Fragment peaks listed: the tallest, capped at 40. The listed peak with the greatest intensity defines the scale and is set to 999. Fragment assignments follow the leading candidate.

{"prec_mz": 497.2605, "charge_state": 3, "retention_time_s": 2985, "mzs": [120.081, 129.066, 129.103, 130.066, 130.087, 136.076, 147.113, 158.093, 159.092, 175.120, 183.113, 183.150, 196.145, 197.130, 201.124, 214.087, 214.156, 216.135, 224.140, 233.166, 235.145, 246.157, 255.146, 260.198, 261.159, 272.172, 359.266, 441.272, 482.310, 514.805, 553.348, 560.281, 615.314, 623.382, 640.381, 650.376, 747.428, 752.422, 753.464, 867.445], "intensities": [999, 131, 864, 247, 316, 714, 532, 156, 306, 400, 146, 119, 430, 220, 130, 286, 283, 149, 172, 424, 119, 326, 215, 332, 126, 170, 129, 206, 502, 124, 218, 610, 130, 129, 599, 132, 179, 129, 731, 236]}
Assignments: 120.081 [imm(F)] | 129.103 [y1-18] | 136.076 [imm(Y)] | 147.113 [y1] | 233.166 [a2] | 260.198 [y2] | 130.087 [y1-17] | 867.445 [y7] | 615.314 [y10^2+] | 359.266 [y3] | 752.422 [y6] | 623.382 [y5] | 261.159 [b2]
Peptide: LFM(+15.99)SKN(+0.98)ETYVLK
Assignment confidence: 99%
Not ruled out: -
Modified residues: oxidation on M3 and deamidation on N6 | Formula: C68H108N14O21S | Monoisotopic mass: 1488.7534 Da | Precursor mass error: +4.2 ppm | Share of listed intensity explained: 41% | Bond coverage: 7 of 11 | Source protein: Telomere-associated protein RIF1 (RIF1, Q5UIP0) | Location: 240-251 | Species: Homo sapiens | Precursor neutral mass: 1488.760 Da | Order not shown by the fragments: L1-F2, M3-K5, T8-Y9

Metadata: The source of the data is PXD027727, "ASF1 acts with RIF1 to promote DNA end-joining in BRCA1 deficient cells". Sample origin: Homo sapiens. Sample details: strain: HEK293T; material: cells; genotype: SFB tag knock-in at endogenous RIF1 N-terminus; treatment: bait: SFB-RIF1; extract: chromatin fraction, tandem affinity purification. The sample was digested using trypsin. The mass spectrometer used was Q Exactive HF, with HCD as the fragmentation method.